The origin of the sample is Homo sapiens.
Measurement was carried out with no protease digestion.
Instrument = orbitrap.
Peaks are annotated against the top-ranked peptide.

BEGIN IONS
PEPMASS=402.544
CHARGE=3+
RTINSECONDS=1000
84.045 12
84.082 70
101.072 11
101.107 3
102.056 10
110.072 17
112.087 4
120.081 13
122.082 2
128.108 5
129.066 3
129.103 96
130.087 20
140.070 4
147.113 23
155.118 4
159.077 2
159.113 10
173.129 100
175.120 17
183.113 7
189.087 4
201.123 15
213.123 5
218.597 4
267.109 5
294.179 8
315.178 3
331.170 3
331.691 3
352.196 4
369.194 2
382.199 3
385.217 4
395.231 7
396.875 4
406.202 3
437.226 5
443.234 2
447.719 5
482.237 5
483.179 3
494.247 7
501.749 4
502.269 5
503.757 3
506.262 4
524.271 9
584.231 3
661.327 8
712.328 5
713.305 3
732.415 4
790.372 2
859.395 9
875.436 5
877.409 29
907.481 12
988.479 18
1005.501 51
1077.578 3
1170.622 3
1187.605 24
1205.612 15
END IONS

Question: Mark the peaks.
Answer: 173.129 a2, 129.103 y1-H2O, 84.082 Imm-K-NH3, 1005.501 y8, 877.409 y7, 147.113 y1, 130.087 y1-NH3, 988.479 y8-NH3, 110.072 Imm-H, 1205.612 prec, 201.123 b2, 120.081 Imm-F, 84.045 Imm-E-H2O, 102.056 Imm-E, 859.395 y7-H2O, 524.271 y4, 661.327 y5, 294.179 y2, 183.113 b2-H2O, 395.231 y3, 494.247 y8-H2O^2, 267.109 int(EH), 447.719 b8-H2O^2, 482.237 int(KSEH), 396.875 prec-NH3^3, 506.262 y4-H2O, 331.170 y5^2, 406.202 b7^2, 101.107 Imm-K, 790.372 y6

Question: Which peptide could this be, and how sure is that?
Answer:
- TVKSEHETFK - 0.99

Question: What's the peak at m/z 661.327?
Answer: m/z 661.327, ion y5, the last 5 residues (HETFK), charge 1+.